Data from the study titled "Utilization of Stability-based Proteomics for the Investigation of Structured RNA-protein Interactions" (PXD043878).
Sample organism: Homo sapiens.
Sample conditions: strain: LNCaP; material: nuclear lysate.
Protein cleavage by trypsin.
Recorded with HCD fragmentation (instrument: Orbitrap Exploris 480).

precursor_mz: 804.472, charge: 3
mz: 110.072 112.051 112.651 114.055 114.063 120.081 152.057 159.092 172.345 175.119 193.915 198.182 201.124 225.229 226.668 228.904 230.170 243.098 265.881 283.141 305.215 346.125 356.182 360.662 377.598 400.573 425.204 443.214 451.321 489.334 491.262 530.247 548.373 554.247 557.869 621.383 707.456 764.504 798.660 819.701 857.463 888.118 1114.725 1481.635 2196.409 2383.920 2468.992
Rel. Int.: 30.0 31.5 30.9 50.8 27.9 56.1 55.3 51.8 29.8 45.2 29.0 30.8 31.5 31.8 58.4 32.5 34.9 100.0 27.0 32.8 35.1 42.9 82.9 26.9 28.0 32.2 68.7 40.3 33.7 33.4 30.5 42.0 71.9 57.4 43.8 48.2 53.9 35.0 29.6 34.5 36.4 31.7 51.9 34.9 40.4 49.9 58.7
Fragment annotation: 243.098 -> b2+, 356.182 -> b3+, 548.373 -> y2+, 425.204 -> b4-H2O+, 554.247 -> b5-H2O+, 707.456 -> y10++, 1114.725 -> y7+, 114.055 -> b1+, 557.869 -> y7++, 346.125 -> int(SEE), 443.214 -> b4+, 305.215 -> cleaved tag, 451.321 -> y1+
Assignment: [Acetyl]-AELSEEALLSVLPTIRVPK[TMTpro]
Match probability: 90%
Mods: acetylation on the N-terminus and a TMTpro tag on K19 | Formula: C103[13C]7H188N24[15N]2O33 | Matched intensity: 37% | Taxon: Homo sapiens | Measured neutral mass: 2410.394 Da